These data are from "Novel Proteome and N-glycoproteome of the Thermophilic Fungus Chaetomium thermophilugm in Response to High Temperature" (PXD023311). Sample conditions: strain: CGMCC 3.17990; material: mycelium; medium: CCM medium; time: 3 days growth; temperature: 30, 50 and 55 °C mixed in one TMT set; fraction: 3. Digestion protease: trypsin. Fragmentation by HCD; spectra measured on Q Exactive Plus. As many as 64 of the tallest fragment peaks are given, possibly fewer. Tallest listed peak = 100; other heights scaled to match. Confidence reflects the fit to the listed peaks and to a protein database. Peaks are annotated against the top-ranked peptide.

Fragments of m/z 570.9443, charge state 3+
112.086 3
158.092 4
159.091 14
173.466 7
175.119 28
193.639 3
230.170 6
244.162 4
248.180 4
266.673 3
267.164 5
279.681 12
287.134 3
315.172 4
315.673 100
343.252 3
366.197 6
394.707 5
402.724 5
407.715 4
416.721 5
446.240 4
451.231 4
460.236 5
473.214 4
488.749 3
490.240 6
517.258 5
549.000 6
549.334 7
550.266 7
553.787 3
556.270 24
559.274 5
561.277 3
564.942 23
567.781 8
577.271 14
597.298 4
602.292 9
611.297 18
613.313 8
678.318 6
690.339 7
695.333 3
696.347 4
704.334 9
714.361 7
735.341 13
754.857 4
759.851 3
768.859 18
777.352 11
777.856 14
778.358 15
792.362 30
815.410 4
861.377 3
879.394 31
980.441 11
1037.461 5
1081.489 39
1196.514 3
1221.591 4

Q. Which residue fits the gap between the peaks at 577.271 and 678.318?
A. A difference of 101.047 is observed; it matches threonine (T), residue mass 101.048.

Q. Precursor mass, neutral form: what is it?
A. 1709.811 Da [(m/z − 1.00728) × 3].

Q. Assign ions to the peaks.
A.
ion	m/z
y1	175.119
y3	490.240
y4	577.271
y5	678.318
y6	735.341
y7	792.362
y8	879.394
y9	980.441
y10	1081.489
y11	1196.514
b1(2+)	193.639
b3(2+)	315.673
b4(2+)	366.197
b5(2+)	416.721
b6(2+)	460.236
b7(2+)	488.749
b8(2+)	517.258
b9(2+)	567.781
b10	1221.591
b10(2+)	611.297
b11(2+)	704.334
b12(2+)	768.859
y1-NH3	158.092
y2-NH3	287.134
y3-NH3	473.214
y8-H2O	861.377
b3-NH3	613.313
b4-NH3	714.361
b5-NH3	815.410
b5-H2O(2+)	407.715
b6-H2O(2+)	451.231
b9-NH3(2+)	559.274
b10-H2O(2+)	602.292
b11-H2O(2+)	695.333
b12-H2O(2+)	759.851
precursor-H2O(3+)	564.942
imm(R-NH3)	112.086
imm(W)	159.091
intact tag	230.170

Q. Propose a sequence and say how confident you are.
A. [TMT6plex]-REDTTSGGTSWER 99%

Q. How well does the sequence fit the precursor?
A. The calculated m/z equals 570.9463; accordingly, the error equals -3.6 ppm.